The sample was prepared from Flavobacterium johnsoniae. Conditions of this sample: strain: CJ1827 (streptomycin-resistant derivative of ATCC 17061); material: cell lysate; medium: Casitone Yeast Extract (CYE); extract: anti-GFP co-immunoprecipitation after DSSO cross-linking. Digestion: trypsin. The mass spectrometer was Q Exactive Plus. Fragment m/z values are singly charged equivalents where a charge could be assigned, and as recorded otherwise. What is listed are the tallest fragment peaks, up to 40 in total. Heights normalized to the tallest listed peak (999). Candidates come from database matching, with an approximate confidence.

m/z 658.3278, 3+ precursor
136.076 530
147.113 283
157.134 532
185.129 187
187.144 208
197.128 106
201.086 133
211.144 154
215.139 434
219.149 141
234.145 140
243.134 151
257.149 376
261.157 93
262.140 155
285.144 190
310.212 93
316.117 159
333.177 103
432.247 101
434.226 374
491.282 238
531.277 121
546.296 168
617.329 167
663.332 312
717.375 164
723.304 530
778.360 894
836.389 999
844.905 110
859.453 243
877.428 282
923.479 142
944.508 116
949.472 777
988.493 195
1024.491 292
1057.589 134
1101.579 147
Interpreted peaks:
| m/z | ion |
|---|---|
| 147.113 | y1 |
| 491.282 | y5 |
| 663.332 | y7 |
| 778.360 | y8 |
| 877.428 | y9 |
| 1024.491 | y10 |
| 723.304 | b6 |
| 836.389 | b7 |
| 949.472 | b8 |
| 617.329 | y12-NH3++ |
| 261.157 | int. LF |
Best candidate: HQDNLDLLFVDGN[Deamidated]TATAK
Match probability: 90%
Formula: C85H133N23O31
Precursor mass error: +3.9 ppm
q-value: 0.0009
Protein's organism: Flavobacterium johnsoniae